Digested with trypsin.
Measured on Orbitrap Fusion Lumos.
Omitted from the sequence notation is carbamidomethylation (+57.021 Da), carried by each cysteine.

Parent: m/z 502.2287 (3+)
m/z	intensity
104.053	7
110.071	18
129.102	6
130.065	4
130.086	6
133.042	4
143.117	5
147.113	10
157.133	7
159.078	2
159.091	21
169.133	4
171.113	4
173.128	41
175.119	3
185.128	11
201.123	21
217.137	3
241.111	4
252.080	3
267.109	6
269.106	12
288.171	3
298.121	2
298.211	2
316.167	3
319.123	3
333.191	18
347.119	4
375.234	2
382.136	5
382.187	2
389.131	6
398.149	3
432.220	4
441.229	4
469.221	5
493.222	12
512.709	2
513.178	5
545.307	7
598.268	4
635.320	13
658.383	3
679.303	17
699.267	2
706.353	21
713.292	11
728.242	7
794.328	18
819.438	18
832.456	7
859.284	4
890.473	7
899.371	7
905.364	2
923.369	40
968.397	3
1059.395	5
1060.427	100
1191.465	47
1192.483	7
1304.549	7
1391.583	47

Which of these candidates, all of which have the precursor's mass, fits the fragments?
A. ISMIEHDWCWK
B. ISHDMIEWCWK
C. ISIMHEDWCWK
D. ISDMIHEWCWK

ISIMHEDWCWK, labeled C. Series b and y, matched ions: 9 for A, 7 for B, 11 for C and 7 for D.

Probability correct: 99%
Identified fragments:
* 104.053 = imm(M)
* 110.071 = imm(H)
* 129.102 = y1-H2O
* 130.086 = y1-NH3
* 133.042 = imm(C(cam))
* 147.113 = y1
* 159.091 = imm(W)
* 173.128 = a2
* 201.123 = b2
* 241.111 = internal MH-CO
* 267.109 = internal HE
* 269.106 = internal MH
* 316.167 = y2-NH3
* 319.123 = internal WC-CO
* 333.191 = y2
* 347.119 = internal WC
* 382.136 = internal HED
* 382.187 = internal IMH
* 398.149 = internal MHE
* 469.221 = internal SIMH
* 493.222 = y3
* 513.178 = internal MHED
* 679.303 = y4
* 794.328 = y5
* 905.364 = y6-H2O
* 923.369 = y6
* 1060.427 = y7
* 1191.465 = y8
* 1304.549 = y9
* 1391.583 = y10